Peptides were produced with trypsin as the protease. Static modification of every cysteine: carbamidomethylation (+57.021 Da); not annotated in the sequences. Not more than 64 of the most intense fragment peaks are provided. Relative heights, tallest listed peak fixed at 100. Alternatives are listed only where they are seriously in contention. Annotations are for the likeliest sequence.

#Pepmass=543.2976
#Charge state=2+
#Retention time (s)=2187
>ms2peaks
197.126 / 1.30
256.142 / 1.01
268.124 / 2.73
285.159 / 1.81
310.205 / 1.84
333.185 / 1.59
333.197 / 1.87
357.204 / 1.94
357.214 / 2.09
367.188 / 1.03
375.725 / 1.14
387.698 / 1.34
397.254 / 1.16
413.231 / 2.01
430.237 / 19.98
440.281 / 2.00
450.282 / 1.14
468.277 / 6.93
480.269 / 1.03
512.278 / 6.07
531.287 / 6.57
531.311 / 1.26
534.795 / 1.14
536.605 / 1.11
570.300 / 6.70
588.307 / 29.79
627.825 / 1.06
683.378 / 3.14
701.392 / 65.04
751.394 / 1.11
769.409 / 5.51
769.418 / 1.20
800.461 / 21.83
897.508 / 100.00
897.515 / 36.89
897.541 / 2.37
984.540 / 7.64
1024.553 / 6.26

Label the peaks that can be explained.
333.185: y2 +WK
430.237: y3 +P
531.287: y4 +T
588.307: y5 +G
701.392: y6 +I
800.461: y7 +V
897.515: y8 +P
984.540: y9 +S
570.300: y5-18
683.378: y6-18
268.124: b3-18
367.188: b4-18
480.269: b5-18
197.126: int PV
468.277: int PVIGT

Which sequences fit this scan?
1. TSPVIGTPWK	99%